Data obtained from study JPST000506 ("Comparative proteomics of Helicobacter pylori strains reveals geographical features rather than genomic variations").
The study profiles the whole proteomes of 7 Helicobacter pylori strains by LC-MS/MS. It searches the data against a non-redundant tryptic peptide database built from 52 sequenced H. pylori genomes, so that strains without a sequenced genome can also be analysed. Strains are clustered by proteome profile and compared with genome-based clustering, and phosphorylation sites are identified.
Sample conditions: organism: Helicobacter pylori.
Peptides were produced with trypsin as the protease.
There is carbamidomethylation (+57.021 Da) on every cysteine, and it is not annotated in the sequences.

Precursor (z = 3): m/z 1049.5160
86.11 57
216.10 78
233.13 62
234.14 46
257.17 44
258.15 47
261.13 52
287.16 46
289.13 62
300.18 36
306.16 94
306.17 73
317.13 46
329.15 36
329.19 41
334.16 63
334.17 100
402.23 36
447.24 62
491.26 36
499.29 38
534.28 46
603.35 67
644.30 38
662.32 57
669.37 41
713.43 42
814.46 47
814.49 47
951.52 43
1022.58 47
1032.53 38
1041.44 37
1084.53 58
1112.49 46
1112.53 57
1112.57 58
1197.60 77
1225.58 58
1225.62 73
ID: AQEVAREEKAIQQENATIDAHTTPLINR (confidence 0.90)
Molecular formula: C132H220N42O47
Precursor mass error: -27.1 ppm
Order not shown by the fragments: A1-E3, V4-A10, Q12-D19, T23-R28
Matched peaks: 329.15 = b3, 713.43 = y6, 814.49 = y7, 951.52 = y8, 1022.58 = y9, 1112.57 = b10, 1225.62 = b11